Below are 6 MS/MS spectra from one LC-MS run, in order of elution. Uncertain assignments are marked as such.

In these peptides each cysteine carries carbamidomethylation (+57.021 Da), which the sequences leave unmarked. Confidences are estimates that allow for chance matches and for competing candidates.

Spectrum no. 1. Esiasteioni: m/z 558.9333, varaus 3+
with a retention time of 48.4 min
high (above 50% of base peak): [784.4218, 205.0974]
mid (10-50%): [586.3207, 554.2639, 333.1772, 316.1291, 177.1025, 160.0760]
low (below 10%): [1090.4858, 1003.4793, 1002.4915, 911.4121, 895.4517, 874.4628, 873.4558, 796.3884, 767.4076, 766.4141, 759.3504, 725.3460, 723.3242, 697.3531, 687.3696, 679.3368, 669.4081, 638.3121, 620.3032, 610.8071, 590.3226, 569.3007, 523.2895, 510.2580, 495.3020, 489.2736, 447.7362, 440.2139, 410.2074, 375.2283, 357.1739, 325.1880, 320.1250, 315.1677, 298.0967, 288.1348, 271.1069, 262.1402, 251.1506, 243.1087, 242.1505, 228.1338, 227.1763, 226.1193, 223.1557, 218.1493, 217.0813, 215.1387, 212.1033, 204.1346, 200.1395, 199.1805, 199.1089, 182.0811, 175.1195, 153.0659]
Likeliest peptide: GVCHLPMRPAYCGR selected as M+1
Probability correct: 0.90
Close rivals: none
Annotation: 175.1195 [y1], 440.2139 [y7++], 554.2639 [y9++], 610.8071 [y10++], 679.3368 [y11++], 723.3242 [y6], 759.3504 [y12++], 1090.4858 [y9-NH3]

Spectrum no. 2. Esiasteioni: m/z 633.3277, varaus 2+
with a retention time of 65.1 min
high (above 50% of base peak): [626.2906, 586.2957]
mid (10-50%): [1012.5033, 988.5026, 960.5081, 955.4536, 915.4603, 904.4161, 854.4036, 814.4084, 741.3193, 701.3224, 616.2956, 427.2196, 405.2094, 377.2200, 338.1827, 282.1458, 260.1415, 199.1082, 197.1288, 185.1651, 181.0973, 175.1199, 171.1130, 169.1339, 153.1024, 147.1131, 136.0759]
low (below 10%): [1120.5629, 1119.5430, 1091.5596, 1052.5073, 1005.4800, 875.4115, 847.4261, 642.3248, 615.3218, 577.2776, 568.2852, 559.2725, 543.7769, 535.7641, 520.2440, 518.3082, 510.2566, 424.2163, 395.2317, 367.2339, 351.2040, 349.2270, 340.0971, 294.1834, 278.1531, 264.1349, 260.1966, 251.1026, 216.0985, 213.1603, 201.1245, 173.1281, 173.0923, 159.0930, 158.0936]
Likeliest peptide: ERADAVFDTLK selected as M+1
Probability correct: 0.25
Close rivals: none of these 0.75
Annotation: 147.1131 [y1], 260.1966 [y2], 642.3248 [b6], 904.4161 [b8], 1005.4800 [b9]

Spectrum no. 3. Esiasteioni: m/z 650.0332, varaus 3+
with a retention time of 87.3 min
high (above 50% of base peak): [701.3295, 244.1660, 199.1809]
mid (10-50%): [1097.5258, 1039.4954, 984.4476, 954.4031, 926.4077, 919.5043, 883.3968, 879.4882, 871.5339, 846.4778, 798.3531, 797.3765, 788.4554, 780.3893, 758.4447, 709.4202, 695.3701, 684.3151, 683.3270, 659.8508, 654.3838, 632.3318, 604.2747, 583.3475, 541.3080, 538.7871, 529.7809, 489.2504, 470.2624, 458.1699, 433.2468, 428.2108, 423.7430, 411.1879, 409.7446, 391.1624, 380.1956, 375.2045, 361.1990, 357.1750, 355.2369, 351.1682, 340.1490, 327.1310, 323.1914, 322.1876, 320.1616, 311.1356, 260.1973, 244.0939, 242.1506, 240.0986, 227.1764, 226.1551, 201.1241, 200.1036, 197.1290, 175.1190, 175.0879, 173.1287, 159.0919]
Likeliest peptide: VWARPVHTELEALANLK selected as M+1
Probability correct: 0.80
Close rivals: none of these 0.20
Annotation: 159.0919 [imm(W)], 260.1973 [y2], 423.7430 [b7++], 529.7809 [b9-H2O++], 538.7871 [b9++], 659.8508 [b11++], 695.3701 [b12++], 709.4202 [b6], 758.4447 [y7], 846.4778 [b7], 871.5339 [y8]

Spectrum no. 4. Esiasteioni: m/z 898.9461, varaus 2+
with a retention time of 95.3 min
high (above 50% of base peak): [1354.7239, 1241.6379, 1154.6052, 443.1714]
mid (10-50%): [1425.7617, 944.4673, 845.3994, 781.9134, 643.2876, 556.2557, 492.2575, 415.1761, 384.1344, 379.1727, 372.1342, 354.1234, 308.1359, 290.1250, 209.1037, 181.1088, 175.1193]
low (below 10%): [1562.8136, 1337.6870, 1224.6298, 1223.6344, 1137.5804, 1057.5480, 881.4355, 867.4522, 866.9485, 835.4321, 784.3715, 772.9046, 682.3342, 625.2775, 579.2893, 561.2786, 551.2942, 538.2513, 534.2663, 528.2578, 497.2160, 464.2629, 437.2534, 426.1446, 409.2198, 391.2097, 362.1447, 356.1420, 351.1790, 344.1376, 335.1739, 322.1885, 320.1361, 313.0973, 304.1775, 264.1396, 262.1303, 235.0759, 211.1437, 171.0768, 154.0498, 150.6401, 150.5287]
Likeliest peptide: SM[+15.9949]HALSPIVYMNYVR
Probability correct: 0.99
Close rivals: none
Annotation: 171.0768 [b2-CH4SO], 175.1193 [y1], 181.1088 [internal HA-CO], 209.1037 [internal HA], 211.1437 [internal PI], 235.0759 [b2], 308.1359 [b3-CH4SO], 322.1885 [internal HAL], 344.1376 [a3], 354.1234 [b3-H2O], 356.1420 [internal M[+15.9949]HA], 372.1342 [b3], 379.1727 [b4-CH4SO], 409.2198 [internal HALS], 415.1761 [a4], 437.2534 [y3], 443.1714 [b4], 492.2575 [b5-CH4SO], 528.2578 [a5], 534.2663 [y4-NH3], 551.2942 [y4], 556.2557 [b5], 579.2893 [b6-CH4SO], 625.2775 [b6-H2O], 643.2876 [b6], 682.3342 [y5], 772.9046 [y13-H2O++], 781.9134 [y13++], 845.3994 [y6], 866.9485 [p-CH4SO++], 867.4522 [p-CH4SO++ iso1], 944.4673 [y7], 1057.5480 [y8], 1137.5804 [y9-NH3], 1154.6052 [y9], 1223.6344 [y10-H2O], 1224.6298 [y10-H2O iso1], 1241.6379 [y10], 1337.6870 [y11-NH3], 1354.7239 [y11], 1425.7617 [y12], 1562.8136 [y13]

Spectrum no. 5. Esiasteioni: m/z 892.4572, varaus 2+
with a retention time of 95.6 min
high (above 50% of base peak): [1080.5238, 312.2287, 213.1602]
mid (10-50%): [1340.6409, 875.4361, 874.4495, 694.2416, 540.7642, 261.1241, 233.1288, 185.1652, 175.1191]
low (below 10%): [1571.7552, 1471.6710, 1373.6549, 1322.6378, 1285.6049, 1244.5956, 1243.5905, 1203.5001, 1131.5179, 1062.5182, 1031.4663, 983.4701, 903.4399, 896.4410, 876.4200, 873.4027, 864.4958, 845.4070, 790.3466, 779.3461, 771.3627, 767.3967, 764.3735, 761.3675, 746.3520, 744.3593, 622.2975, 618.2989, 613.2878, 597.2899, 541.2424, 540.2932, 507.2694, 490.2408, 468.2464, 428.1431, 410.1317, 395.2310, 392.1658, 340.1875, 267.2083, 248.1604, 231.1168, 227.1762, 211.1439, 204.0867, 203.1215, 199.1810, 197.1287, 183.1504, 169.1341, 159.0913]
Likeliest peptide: VIVMPYPSEGLESAYK selected as M+1
Probability correct: 0.99
Close rivals: none
Annotation: 185.1652 [a2], 203.1215 [internal VM-CO], 213.1602 [b2], 231.1168 [internal VM], 233.1288 [internal PY-CO], 261.1241 [internal PY], 312.2287 [b3], 392.1658 [internal MPY], 468.2464 [y4], 540.7642 [y10++], 597.2899 [y5], 613.2878 [y11-H2O++], 622.2975 [y11++], 767.3967 [y7], 896.4410 [y8], 983.4701 [y9], 1062.5182 [y10-H2O], 1080.5238 [y10], 1243.5905 [y11], 1244.5956 [y11 iso1], 1322.6378 [y12-H2O], 1340.6409 [y12], 1471.6710 [y13]

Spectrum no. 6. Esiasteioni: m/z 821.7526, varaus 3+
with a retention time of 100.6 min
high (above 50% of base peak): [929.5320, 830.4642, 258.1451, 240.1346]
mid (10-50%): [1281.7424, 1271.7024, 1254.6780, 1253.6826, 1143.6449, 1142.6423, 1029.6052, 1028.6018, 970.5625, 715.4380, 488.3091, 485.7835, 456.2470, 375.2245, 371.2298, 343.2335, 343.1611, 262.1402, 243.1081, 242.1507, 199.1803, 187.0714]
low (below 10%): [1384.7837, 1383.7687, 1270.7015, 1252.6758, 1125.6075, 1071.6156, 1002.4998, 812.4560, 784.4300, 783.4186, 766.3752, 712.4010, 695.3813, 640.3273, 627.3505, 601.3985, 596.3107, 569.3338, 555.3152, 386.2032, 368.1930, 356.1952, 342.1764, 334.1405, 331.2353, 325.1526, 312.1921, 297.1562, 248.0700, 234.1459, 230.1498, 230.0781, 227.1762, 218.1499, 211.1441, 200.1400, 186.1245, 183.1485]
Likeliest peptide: DAFSCWNTAKPLTPSNVEILAK selected as M+1
Probability correct: 0.90
Close rivals: none
Annotation: 187.0714 [b2], 200.1400 [y2-H2O], 218.1499 [y2], 331.2353 [y3], 334.1405 [b3], 485.7835 [y9++], 970.5625 [y9], 1071.6156 [y10], 1281.7424 [y12]

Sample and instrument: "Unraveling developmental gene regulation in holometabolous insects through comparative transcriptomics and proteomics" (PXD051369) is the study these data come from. In terms of species, the sample is from Bombyx mori. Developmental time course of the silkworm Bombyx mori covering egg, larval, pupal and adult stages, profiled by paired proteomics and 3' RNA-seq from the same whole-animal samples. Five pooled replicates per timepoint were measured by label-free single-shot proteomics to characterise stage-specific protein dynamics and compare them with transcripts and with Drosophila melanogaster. The sample: material: whole animal; time: egg, freshly laid (white); stage: egg. The protease used was trypsin. The instrument in this experiment was Orbitrap Exploris 480; ions were fragmented by HCD.